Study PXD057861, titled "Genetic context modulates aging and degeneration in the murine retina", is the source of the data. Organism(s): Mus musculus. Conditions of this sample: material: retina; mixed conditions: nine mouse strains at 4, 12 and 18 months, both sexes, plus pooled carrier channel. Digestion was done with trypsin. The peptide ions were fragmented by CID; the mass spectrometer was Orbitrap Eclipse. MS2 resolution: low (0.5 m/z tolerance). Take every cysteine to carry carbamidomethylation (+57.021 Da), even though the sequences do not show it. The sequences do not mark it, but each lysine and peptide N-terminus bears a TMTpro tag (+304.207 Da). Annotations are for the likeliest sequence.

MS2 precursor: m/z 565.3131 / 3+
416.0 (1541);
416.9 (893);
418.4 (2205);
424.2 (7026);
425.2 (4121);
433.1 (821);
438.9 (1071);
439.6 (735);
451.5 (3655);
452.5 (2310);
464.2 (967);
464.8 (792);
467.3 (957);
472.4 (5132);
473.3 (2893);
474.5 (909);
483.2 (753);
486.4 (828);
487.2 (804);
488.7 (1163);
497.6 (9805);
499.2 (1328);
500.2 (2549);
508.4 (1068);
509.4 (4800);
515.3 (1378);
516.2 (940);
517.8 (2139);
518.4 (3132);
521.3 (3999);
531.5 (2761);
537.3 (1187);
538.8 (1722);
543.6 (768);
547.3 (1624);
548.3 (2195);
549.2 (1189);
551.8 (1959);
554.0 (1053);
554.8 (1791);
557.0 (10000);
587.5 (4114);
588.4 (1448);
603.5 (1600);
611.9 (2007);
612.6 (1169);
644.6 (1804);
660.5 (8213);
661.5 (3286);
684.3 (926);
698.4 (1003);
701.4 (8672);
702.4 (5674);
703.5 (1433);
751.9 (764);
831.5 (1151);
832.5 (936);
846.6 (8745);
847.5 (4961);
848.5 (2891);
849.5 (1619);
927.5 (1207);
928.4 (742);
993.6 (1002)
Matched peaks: y4 472.4 | y5 587.5 | y6 701.4 | y8 2+ 517.8 | b1 418.4 | b2 531.5 | b4 846.6 | b5 993.6 | b5 2+ 497.6 | b7 2+ 611.9 | b3 or b8 2+ 660.5 | y5 13C 588.4 | b4 13C 847.5
Sequences that fit:
1. LLEWFNDPSLR (near certain)
PTMs: only the fixed ones
Calculated mass: 1692.9160 Da
Explained intensity: 38%
Cleavages seen: 7 of 10
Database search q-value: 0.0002
Species: Mus musculus
Residues the ladder does not order: P8-R11